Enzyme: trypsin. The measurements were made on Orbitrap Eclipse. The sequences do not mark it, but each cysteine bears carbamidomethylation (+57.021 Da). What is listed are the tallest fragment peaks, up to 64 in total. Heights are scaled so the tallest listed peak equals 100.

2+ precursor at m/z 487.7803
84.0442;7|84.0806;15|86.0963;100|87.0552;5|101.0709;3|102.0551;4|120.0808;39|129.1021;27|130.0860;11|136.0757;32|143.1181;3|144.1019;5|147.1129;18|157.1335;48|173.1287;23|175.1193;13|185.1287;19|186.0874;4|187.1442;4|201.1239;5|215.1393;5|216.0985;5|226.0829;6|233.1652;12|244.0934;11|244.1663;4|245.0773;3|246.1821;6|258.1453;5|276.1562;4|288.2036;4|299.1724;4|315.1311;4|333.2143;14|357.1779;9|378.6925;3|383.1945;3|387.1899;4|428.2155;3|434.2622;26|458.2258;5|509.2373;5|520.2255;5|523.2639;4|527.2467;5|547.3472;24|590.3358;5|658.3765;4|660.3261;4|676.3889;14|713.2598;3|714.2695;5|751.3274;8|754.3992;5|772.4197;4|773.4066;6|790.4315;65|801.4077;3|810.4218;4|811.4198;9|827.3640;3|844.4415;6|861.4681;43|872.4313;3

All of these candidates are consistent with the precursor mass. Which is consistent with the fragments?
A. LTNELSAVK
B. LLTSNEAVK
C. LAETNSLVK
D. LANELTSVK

Option D: LANELTSVK.

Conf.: 99%
Assigned peaks: 84.0442 (E-H2O immonium), 84.0806 (K-NH3 immonium), 86.0963 (L/I immonium), 87.0552 (N immonium), 102.0551 (E immonium), 129.1021 (y1-H2O), 130.0860 (y1-NH3), 147.1129 (y1), 157.1335 (a2), 185.1287 (b2), 186.0874 (int AN), 187.1442 (int LT-CO), 215.1393 (int LT), 216.0985 (int NE-CO), 226.0829 (int NE-H2O), 244.0934 (int NE), 246.1821 (y2), 299.1724 (b3), 315.1311 (int ANE), 333.2143 (y3), 357.1779 (int NEL), 428.2155 (b4), 434.2622 (y4), 458.2258 (int NELT), 547.3472 (y5), 658.3765 (y6-H2O), 676.3889 (y6), 772.4197 (y7-H2O), 773.4066 (y7-NH3), 790.4315 (y7), 811.4198 (b8-NH3), 844.4415 (y8-NH3), 861.4681 (y8)